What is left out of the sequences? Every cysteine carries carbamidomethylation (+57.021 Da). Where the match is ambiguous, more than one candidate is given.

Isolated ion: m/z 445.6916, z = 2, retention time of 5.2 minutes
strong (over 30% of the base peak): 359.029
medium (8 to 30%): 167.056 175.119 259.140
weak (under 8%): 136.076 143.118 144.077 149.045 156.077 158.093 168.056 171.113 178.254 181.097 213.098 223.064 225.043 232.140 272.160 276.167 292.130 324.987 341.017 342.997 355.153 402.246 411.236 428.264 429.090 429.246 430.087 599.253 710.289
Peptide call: YQGGSNAGH
P(correct): 0.40
Runners-up: anything else [0.60]
Ions assigned: 136.076 immonium Y | 156.077 y1 | 213.098 y2 | 292.130 b2 | 355.153 y8-H2O++ | 599.253 y7 | 710.289 y8-NH3

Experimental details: The sample comes from Moorella thermoacetica ATCC 39073. Recorded for this sample: strain: ATCC 39073. Protein digestion was performed with trypsin. Instrument = Orbitrap Fusion Lumos; fragmentation = HCD.